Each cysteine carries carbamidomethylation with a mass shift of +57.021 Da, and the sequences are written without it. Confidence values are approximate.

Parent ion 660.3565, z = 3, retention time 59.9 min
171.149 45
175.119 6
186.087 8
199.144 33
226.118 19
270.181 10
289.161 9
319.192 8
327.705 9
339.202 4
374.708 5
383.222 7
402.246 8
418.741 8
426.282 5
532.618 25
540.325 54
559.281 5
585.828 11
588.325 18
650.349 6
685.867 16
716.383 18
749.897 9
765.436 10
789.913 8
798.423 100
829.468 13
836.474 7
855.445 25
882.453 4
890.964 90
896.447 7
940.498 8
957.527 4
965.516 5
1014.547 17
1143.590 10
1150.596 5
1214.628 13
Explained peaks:
- y1 +R, 175.119
- y9(2+), 585.828
- y10(2+) +E, 650.349
- y11(2+) +A, 685.867
- y12(2+) +Q, 749.897
- y13(2+) +P, 798.423
- y14(2+) +N, 855.445
- y15(2+) +A, 890.964
- y16(2+) +V, 940.498
- b2 +VV, 199.144
- b3 +A, 270.181
- y13-NH3(2+), 789.913
- y15-NH3(2+), 882.453
- a2, 171.149
- AN internal, 186.087
- PQ internal, 226.118
Likeliest peptide: VVANPQAEGQLQWLNRR
Chance of being right: 99%
PTMs: none
Elemental formula: C86H139N29O25
Intensity explained: 59%
From protein: Tumor necrosis factor (TNF, P01375)
Protein positions: 92-108
Species: Homo sapiens

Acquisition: Sample origin: Homo sapiens. Peptides were fragmented with HCD.